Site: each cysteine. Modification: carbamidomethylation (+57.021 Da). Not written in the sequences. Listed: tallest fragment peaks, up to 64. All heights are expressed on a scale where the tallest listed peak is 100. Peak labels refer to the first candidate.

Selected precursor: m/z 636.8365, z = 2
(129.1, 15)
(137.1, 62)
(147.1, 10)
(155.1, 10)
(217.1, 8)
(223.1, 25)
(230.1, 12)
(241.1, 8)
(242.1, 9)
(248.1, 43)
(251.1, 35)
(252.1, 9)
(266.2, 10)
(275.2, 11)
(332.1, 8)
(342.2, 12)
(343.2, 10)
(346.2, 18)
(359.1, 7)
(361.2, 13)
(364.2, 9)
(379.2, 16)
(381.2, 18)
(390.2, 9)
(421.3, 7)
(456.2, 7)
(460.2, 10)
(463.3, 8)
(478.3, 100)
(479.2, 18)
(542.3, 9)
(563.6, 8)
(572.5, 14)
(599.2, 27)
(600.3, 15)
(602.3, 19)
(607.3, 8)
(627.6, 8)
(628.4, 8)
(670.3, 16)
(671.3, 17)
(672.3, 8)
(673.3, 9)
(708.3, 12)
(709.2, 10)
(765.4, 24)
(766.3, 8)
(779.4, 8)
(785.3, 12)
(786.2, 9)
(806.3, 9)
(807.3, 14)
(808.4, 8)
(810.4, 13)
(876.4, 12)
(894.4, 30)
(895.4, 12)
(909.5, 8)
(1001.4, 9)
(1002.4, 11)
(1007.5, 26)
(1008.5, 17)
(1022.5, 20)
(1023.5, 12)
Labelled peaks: 155.1 y1, 381.2 y3, 478.3 y4, 607.3 y5, 765.4 y7, 894.4 y8, 1007.5 y9, 572.5 y10++, 266.2 b2, 379.2 b3, 137.1 y1-H2O, 364.2 y3-NH3, 460.2 y4-H2O, 876.4 y8-H2O, 248.1 b2-H2O, 361.2 b3-H2O, 479.2 y4 isotope, 766.3 y7 isotope, 895.4 y8 isotope, 1008.5 y9 isotope
Sequence: EK(+8.01)LESAEPPEK(+8.01) [very strong]
Monoisotopic mass: 1271.6580 Da; Matched intensity: 47%; Cleavages seen: 8 of 10; Protein: AT-rich interactive domain-containing protein 3A (ARID3A, Q99856); Position in protein: 451-461; Species: Homo sapiens; Residues whose order the peaks leave open: S5-A6, P9-E10

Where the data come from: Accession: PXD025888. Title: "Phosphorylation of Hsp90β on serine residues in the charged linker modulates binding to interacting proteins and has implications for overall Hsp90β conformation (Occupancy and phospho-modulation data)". Organism of origin: Homo sapiens. Measured on Orbitrap Fusion. Low-resolution MS/MS; allow 0.5 m/z on fragment masses.